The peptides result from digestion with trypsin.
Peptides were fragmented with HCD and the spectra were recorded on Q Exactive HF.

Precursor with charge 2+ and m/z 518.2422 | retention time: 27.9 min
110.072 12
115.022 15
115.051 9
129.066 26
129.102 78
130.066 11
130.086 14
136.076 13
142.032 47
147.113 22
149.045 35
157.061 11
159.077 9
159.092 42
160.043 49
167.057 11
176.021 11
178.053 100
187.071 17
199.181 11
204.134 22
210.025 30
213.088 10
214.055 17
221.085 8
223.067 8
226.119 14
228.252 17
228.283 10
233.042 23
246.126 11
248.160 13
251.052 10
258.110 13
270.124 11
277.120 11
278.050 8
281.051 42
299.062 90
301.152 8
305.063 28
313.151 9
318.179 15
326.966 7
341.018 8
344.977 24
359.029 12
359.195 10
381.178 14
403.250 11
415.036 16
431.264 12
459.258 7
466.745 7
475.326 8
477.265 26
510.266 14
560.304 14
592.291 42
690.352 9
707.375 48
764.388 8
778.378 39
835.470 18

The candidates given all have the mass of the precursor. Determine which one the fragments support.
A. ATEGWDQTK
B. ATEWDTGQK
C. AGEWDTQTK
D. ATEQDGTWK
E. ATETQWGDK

AGEWDTQTK, option C. Matched b and y ions by option: 3 for A, 1 for B, 7 for C, 1 for D and 1 for E.

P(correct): 0.99
Peak assignments: 129.066 = b2 | 129.102 = y1-H2O | 130.086 = y1-NH3 | 147.113 = y1 | 159.092 = immonium W | 248.160 = y2 | 258.110 = b3 | 359.195 = y3-NH3 | 381.178 = y6-NH3++ | 459.258 = y4-H2O | 477.265 = y4 | 592.291 = y5 | 778.378 = y6